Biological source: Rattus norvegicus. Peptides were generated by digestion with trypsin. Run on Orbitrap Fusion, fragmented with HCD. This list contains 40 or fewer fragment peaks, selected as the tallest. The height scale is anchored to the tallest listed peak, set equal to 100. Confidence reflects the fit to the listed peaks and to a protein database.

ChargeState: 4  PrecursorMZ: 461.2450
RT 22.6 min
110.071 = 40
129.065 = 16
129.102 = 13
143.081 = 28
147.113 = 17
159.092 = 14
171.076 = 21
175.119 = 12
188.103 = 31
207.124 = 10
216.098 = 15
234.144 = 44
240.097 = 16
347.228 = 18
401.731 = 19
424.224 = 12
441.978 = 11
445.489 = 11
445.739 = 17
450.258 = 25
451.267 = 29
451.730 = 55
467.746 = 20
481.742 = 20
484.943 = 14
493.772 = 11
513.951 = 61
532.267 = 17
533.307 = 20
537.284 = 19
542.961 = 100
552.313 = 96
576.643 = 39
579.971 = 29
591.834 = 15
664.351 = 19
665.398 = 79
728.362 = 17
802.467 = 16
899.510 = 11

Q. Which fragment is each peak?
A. 110.071 is imm H, 175.119 is y1, 188.103 is a2, 216.098 is b2, 401.731 is y6²⁺, 450.258 is y7²⁺, 451.267 is y3, 484.943 is y12³⁺, 493.772 is y8²⁺, 513.951 is y13³⁺, 542.961 is y14³⁺, 552.313 is y4, 576.643 is y15³⁺, 591.834 is y10²⁺, 665.398 is y5, 899.510 is y7

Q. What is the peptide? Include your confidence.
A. NTSSNRPVSPHLTIYR
Estimated confidence: almost certain